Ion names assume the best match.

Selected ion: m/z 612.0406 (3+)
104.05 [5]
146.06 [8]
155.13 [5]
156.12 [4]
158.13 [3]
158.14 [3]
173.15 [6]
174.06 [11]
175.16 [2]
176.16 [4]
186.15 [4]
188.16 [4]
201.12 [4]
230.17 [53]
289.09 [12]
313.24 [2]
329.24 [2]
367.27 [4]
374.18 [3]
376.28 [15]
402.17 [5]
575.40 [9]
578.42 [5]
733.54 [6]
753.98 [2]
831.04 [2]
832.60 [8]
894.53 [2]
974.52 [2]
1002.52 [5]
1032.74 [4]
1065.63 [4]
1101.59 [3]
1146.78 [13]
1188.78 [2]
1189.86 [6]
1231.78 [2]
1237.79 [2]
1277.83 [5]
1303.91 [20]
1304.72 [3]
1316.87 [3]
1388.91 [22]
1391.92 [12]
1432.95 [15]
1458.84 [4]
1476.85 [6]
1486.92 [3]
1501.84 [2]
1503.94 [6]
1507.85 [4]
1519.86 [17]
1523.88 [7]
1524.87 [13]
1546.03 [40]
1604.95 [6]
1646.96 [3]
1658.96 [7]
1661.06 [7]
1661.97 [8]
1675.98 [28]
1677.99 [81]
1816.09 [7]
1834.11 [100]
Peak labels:
104.05: imm. M
146.06: a(1)
174.06: b(1)
230.17: whole tag
289.09: b(2)
367.27: y(2) 2+
374.18: a(3)
376.28: y(1)
402.17: b(3)
733.54: y(2)
831.04: y(8) 2+
832.60: y(3)
974.52: a(6)
1002.52: b(6)
1101.59: b(7)
1189.86: y(4)
1303.91: y(5)
1432.95: y(6)
1458.84: b(8)
1546.03: y(7)
1661.06: y(8)
1834.11: precursor
Peptide: (ac)-MDLENK(tmt)VK(tmt)K(tmt)
Est. probability: 0.99
Molecular formula: C73[13C]12H147N16[15N]3O22S
Explained intensity: 51%
Bonds covered: 8 of 8
Organism: Homo sapiens
Precursor neutral mass: 1833.100 Da

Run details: The sample derives from Homo sapiens. Experimental condition: strain: iPSC line with NKX2-1 GFP and SFTPC tdTomato reporters; material: iPSC-derived alveolar epithelial type 2 cells; genotype: doxycycline-inducible KRAS G12D in AAVS1; extract: whole proteome; tmt mix: doxycycline vs vehicle. Protease for the digest: trypsin. Instrument: Q Exactive HF-X. Fragments with a clear isotope pattern were recalculated as singly charged ions.